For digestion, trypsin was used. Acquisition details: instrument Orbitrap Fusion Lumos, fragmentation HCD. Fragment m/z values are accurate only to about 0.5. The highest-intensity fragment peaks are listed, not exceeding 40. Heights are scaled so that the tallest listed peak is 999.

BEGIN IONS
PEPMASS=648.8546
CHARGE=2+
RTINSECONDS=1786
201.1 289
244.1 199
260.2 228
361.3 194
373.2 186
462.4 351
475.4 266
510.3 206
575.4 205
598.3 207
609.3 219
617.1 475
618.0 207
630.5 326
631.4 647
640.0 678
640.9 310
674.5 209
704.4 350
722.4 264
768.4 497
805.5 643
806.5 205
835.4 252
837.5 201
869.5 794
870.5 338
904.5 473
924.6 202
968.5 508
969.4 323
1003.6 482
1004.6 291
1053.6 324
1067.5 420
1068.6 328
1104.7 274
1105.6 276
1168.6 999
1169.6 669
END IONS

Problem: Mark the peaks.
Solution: 260.2 is y2, 361.3 is y3, 462.4 is y4, 575.4 is y5, 674.5 is y6, 837.5 is y7, 924.6 is y8, 1053.6 is y9, 1168.6 is y10, 244.1 is b2, 373.2 is b3, 722.4 is b6, 835.4 is b7, 640.0 is precursor-18^2, 1169.6 is y10 iso1

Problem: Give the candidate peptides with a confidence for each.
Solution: {"KDESYVITTLK": "99%"}